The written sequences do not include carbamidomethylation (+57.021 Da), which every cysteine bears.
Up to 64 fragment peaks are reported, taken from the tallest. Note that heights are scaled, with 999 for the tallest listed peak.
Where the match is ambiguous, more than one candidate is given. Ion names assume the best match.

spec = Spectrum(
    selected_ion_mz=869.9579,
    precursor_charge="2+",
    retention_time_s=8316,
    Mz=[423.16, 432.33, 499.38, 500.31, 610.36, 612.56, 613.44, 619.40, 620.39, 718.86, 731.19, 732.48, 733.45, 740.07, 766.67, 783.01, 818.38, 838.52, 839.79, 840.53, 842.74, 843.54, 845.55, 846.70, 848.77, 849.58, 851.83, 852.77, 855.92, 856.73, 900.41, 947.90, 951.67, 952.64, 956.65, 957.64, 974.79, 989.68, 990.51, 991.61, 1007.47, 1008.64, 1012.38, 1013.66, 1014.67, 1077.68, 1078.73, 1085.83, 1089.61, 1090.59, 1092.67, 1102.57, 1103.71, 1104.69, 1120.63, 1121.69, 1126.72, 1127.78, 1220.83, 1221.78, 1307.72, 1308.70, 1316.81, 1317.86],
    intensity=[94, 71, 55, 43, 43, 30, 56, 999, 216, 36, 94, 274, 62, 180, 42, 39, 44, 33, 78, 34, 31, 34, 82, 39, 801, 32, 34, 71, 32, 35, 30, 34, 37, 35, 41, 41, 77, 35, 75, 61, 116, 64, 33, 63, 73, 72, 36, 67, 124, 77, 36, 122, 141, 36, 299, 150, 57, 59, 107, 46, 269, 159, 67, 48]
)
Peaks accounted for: 423.16 y3 +FEK, 619.40 y5 +PV, 732.48 y6 +L, 845.55 y7 +L, 1089.61 y9 +DE, 1220.83 y10 +M, 1307.72 y11 +S, 740.07 y12(2+) +K[Carbamyl], 432.33 b3 +FIK[Carbamyl], 1007.47 b8, 1120.63 b9 +L, 1316.81 b11 +PV, 956.65 y8-H2O, 731.19 y12-H2O(2+), 990.51 b8-NH3, 1102.57 b9-H2O, 1103.71 b9-NH3, 1092.67 a9, 620.39 y5+i, 733.45 y6+i, 846.70 y7+i, 991.61 b8-NH3+i, 1008.64 b8+i, 1090.59 y9+i, 1104.69 b9-NH3+i, 1121.69 b9+i, 1221.78 y10+i, 1308.70 y11+i, 1317.86 b11+i
Best hit: FIK[Carbamyl]SMDELLPVFEK, favoured, 70% / [Carbamyl]-FIKSMDELLPVFEK, outside chance, 20%
Protein match: Protein IolH (iolH, P42418); Location: 124-137; Organism: Bacillus subtilis

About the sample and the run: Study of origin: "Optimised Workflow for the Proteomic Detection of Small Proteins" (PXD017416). The specimen is from Bacillus subtilis subsp. subtilis str. 168. The proteins underwent trypsin digestion. Fragmentation was carried out by CID. Fragment masses are of low resolution, good to about 0.5 m/z.